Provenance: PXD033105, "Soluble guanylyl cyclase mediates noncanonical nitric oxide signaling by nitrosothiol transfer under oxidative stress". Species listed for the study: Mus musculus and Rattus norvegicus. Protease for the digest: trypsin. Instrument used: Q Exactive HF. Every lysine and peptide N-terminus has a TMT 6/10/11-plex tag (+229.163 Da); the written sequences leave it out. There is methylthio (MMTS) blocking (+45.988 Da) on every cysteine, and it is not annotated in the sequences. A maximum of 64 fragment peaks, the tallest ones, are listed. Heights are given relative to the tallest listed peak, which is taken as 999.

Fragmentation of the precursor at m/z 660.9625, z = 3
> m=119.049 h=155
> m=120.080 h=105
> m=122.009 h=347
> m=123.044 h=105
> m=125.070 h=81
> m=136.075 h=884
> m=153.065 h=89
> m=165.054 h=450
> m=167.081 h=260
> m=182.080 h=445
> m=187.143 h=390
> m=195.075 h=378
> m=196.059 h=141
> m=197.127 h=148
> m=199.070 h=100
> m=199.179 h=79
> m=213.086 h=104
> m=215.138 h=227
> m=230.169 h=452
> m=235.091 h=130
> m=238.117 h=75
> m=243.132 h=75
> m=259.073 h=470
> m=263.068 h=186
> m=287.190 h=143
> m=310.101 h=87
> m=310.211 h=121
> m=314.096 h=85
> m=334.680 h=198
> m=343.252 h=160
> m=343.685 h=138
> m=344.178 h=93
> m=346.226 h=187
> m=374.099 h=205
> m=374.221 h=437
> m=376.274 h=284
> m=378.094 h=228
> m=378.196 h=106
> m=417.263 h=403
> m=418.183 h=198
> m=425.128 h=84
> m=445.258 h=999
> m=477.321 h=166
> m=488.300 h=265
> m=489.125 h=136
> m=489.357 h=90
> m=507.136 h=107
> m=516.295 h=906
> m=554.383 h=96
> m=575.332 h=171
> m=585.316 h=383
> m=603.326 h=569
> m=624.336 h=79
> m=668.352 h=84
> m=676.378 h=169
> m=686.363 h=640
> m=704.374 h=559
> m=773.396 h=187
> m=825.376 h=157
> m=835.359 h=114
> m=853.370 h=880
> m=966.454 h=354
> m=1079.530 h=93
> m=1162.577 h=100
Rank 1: GSAASTCILTIEM[Oxidation]DDY
Est. probability: 0.99
Calculated mass: 1979.8729 Da
Precursor error: -3.6 ppm
Backbone bonds with an ion: 10 of 15
Measured neutral mass: 1979.866 Da
Order not shown by the fragments: T10-D15
Peaks accounted for:
136.075	imm(Y)
182.080	y1
187.143	int(LT-CO)
197.127	int(LT-H2O)
215.138	int(LT)
230.169	whole tag
243.132	int(IE)
263.068	int(M[Oxidation]D)
287.190	b1
344.178	int(TIE)
346.226	a2
374.221	b2
378.094	int(M[Oxidation]DD)
417.263	a3
445.258	b3
488.300	a4
507.136	int(EM[Oxidation]DD)
516.295	b4
575.332	a5
585.316	b5-H2O
603.326	b5
676.378	a6
686.363	b6-H2O
704.374	b6
825.376	a7
835.359	b7-H2O
853.370	b7
966.454	b8
1079.530	b9
1162.577	b10-H2O